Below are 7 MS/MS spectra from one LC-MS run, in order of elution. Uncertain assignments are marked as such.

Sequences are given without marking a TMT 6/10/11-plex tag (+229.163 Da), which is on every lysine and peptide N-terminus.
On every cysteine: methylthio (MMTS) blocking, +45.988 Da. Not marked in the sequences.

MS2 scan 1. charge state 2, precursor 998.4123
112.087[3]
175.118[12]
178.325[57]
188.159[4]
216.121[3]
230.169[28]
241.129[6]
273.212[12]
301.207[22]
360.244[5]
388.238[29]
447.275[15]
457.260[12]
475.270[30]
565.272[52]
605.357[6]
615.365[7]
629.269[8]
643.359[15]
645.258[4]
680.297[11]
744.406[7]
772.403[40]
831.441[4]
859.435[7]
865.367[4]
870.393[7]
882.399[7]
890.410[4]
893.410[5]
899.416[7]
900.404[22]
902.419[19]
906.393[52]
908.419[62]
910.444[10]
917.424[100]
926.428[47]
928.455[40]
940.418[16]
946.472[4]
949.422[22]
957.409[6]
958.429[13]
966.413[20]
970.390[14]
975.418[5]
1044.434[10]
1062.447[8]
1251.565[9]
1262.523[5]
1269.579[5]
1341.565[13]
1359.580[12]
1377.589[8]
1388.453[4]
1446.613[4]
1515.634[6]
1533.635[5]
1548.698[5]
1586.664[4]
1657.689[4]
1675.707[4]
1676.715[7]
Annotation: 112.087: R-17 immonium; 175.118: y1; 230.169: tag ion; 273.212: a1; 301.207: b1; 360.244: a2; 388.238: b2; 447.275: a3; 457.260: b3-18; 475.270: b3; 565.272: y5-64; 615.365: a5; 629.269: y5; 643.359: b5; 680.297: y6-64; 744.406: a6; 772.403: b6; 831.441: a7; 859.435: b7; 906.393: y8-64; 928.455: b8-98; 949.422: p-98^2; 966.413: p-64^2; 970.390: y8; 1269.579: b11-98
Call: ASSPAESS(ph)PEDSGYM(ox)R
P(correct): 0.98
Protein: Insulin receptor substrate 2 (Irs2, P81122); Protein's organism: Mus musculus; Measured neutral mass: 1994.810 Da

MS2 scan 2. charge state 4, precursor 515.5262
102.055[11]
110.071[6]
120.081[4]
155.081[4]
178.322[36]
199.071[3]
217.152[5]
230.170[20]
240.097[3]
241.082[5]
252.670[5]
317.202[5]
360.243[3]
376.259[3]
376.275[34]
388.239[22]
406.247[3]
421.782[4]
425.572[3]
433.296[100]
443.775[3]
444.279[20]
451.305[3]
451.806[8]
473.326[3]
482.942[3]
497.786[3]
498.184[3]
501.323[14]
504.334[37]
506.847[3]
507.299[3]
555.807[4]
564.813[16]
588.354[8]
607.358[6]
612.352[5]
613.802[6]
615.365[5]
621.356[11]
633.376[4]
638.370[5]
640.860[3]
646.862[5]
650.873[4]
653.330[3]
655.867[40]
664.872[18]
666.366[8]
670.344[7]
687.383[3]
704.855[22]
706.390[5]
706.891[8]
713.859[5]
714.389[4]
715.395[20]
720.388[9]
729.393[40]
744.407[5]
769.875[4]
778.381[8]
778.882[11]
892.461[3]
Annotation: 102.055: E immonium; 217.152: y2^2; 230.170: tag ion; 252.670: y3^2; 317.202: b1; 360.243: a2; 376.275: y1; 388.239: b2; 433.296: y2; 473.326: a3; 501.323: b3; 504.334: y3; 507.299: b8-98^2; 564.813: b9-98^2; 588.354: b4; 613.802: b9^2; 615.365: y4-18; 621.356: b10-98^2; 633.376: y4; 664.872: b11-98^2; 670.344: b10^2; 687.383: y11-98^2; 704.855: b11-18^2; 713.859: b11^2; 729.393: b12-98^2; 744.407: b6-98; 769.875: b12-17^2; 778.381: b12^2; 778.882: b12^2 13C
Call: SALSS(ph)SLRDLSEAGK
P(correct): 0.50
Could also be: SALSSS(ph)LRDLSEAGK - 0.50
Too few site-determining ions to place the modification firmly.
Protein: IQ motif and SEC7 domain-containing protein 1 (Iqsec1, Q8R0S2); Protein's organism: Mus musculus; Measured neutral mass: 2058.076 Da

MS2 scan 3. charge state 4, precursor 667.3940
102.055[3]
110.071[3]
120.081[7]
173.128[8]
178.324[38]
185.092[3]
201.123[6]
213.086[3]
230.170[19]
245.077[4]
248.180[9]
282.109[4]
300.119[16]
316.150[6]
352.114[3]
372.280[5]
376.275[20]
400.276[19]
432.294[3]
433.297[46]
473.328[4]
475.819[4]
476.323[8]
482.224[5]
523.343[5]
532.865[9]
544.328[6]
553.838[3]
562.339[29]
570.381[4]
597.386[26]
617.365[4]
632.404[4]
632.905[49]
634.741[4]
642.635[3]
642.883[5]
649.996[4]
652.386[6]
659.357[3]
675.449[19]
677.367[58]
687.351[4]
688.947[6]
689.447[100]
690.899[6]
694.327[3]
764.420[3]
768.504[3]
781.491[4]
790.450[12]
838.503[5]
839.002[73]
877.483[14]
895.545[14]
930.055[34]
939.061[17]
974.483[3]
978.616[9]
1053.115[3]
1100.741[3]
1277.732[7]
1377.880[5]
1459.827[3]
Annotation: 102.055: E immonium; 173.128: int(IS-28); 185.092: int(PS); 201.123: int(IS); 230.170: tag ion; 245.077: int(DE); 282.109: int(PSD-18); 300.119: int(PSD); 316.150: int(SDI); 372.280: a2; 376.275: y1; 400.276: b2; 433.297: y2; 476.323: b5^2; 532.865: b6^2; 544.328: y3-18; 562.339: y3; 597.386: b7^2; 632.905: b8^2; 659.357: y4-18; 677.367: y4; 689.447: b9^2; 781.491: b11^2; 790.450: y5; 839.002: b12^2; 877.483: y6; 895.545: b13^2; 930.055: b14-18^2; 939.061: b14^2; 1053.115: b16^2; 1377.880: b9
Call: GIPPKIEALPSDISIDEGK
P(correct): 0.99
Protein: Titin (Ttn, A2ASS6); Protein's organism: Mus musculus; Measured neutral mass: 2665.547 Da

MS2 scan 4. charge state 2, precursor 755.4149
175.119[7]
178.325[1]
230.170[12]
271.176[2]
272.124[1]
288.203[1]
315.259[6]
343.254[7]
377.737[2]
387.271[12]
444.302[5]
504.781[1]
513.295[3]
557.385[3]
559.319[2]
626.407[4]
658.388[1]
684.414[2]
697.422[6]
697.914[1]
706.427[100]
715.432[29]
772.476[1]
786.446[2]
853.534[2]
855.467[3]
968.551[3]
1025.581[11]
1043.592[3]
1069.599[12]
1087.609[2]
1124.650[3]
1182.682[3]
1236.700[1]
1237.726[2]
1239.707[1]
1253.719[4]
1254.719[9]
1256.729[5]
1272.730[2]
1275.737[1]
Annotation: 175.119: y1; 230.170: tag ion; 271.176: y2-17; 272.124: int(VGD); 288.203: y2; 315.259: a1; 343.254: b1; 387.271: y3; 444.302: b2; 557.385: b3; 559.319: y5; 626.407: b4-98; 658.388: y6; 706.427: p-98^2; 786.446: y7; 853.534: b6-98; 855.467: y8-98; 968.551: y9-98; 1025.581: b8-98; 1069.599: y10-98; 1124.650: b9-98; 1237.726: b10-98
Call: ITLS(ph)QVGDVLR
P(correct): 0.99
Protein: Myosin light chain 1/3, skeletal muscle isoform (Myl1, P05977); Protein's organism: Mus musculus; Measured neutral mass: 1508.815 Da

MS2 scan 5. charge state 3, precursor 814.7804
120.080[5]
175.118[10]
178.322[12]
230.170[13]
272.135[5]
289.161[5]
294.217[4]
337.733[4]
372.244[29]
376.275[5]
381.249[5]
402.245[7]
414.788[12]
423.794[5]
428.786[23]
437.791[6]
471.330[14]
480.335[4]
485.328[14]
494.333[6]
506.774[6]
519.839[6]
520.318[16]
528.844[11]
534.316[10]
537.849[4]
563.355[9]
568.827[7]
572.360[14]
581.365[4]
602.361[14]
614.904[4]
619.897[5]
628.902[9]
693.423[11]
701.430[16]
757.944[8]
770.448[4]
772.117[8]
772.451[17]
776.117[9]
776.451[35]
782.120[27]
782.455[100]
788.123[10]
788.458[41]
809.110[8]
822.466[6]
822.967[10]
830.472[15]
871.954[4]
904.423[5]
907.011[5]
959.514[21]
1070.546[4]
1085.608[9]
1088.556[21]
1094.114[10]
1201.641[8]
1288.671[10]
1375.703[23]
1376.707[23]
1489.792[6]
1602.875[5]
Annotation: 175.118: y1; 230.170: tag ion; 272.135: y2-17; 289.161: y2; 294.217: b1^2; 337.733: b2^2; 372.244: b3-98^2; 402.245: y3; 428.786: b4-98^2; 485.328: b5-98^2; 528.844: b6-98^2; 534.316: b5^2; 568.827: b6-18^2; 572.360: b7-98^2; 602.361: y5; 628.902: b8-98^2; 693.423: b9-98^2; 701.430: y6; 757.944: b10-98^2; 782.120: p-98^3; 809.110: p-17^3; 822.466: b11-98^2; 822.967: b11-98^2 13C; 830.472: y7; 959.514: y8; 1070.546: y9-18; 1088.556: y9; 1201.641: y10; 1288.671: y11; 1375.703: y12; 1376.707: y12 13C
Call: KSS(ph)LISSLEEEVSILNR
P(correct): 0.95
Could also be: KS(ph)SLISSLEEEVSILNR - 0.05
Too few site-determining ions to place the modification firmly.
Protein: Nuclear mitotic apparatus protein 1 (Numa1, E9Q7G0); Protein's organism: Mus musculus; Measured neutral mass: 2441.319 Da

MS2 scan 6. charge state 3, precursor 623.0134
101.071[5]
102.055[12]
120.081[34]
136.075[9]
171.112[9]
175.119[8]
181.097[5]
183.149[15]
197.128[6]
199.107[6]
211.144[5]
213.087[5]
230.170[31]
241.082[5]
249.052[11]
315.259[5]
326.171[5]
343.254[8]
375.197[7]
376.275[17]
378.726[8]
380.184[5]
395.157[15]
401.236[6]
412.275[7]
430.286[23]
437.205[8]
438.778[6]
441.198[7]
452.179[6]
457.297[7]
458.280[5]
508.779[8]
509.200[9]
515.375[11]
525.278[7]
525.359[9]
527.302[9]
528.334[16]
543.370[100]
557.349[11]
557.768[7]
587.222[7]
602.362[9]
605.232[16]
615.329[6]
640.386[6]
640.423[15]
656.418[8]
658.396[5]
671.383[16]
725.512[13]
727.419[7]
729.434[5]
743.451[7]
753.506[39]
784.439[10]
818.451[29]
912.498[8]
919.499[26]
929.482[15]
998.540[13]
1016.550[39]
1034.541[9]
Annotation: 120.081: F immonium; 171.112: int(PT-28); 175.119: y1; 181.097: int(PT-18); 183.149: int(LP-28); 199.107: int(PT); 211.144: int(LP); 230.170: tag ion; 315.259: a1; 343.254: b1; 412.275: b2-18; 430.286: b2; 508.779: y9-98^2; 515.375: a3; 525.359: b3-18; 543.370: b3; 557.768: y9^2; 602.362: y5; 640.423: b4; 671.383: y6-98; 725.512: a5; 753.506: b5; 818.451: y7-98; 919.499: y8-98; 1016.550: y9-98
Call: ISLPLPTFS(ph)SLNLR
P(correct): 0.90
Could also be: ISLPLPTFSS(ph)LNLR - 0.05
Too few site-determining ions to place the modification firmly.
Protein: Vimentin (Vim, P20152); Protein's organism: Mus musculus; Measured neutral mass: 1866.018 Da

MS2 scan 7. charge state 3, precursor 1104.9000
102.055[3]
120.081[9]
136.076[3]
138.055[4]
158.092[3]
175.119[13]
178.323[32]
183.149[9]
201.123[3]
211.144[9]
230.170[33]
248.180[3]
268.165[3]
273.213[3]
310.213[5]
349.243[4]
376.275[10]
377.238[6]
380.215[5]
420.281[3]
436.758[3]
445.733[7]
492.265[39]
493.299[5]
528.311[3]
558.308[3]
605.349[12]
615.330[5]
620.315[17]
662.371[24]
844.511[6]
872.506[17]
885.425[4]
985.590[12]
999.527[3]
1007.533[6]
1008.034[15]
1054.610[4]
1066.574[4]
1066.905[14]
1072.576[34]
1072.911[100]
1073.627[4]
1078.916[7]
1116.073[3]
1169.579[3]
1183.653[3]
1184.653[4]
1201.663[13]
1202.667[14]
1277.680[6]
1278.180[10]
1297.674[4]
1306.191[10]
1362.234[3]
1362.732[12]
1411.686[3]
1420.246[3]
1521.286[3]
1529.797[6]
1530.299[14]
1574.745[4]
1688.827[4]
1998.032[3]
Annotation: 102.055: E immonium; 120.081: F immonium; 136.076: Y immonium; 158.092: y1-17; 175.119: y1; 230.170: tag ion; 268.165: int(LGP); 310.213: int(PLV); 349.243: a1; 377.238: b1; 445.733: y7^2; 492.265: b2; 605.349: b3; 620.315: y5; 662.371: b4; 844.511: a6; 872.506: b6; 985.590: b7; 1007.533: y17-98^2; 1054.610: b8-18; 1183.653: b9-18; 1184.653: b9-18 13C; 1201.663: b9; 1202.667: b9 13C; 1362.234: y24-98^2
Call: FDLGPLLSEPLVLYNQNLS(ph)NRPSFNR
P(correct): 0.90
Protein: Myozenin-1 (Myoz1, Q9JK37); Protein's organism: Mus musculus; Measured neutral mass: 3311.678 Da

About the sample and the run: The sample derives from Mus musculus. Sample details: strain: C57BL/6J; material: quadriceps muscle; extract: TiO2 phosphopeptide enrichment (acetyl-lysine flow-through); sex: female; mixed groups: young, aged, aged + Corylin, pooled reference. The proteins were cleaved with trypsin. Instrument | Orbitrap Fusion Lumos.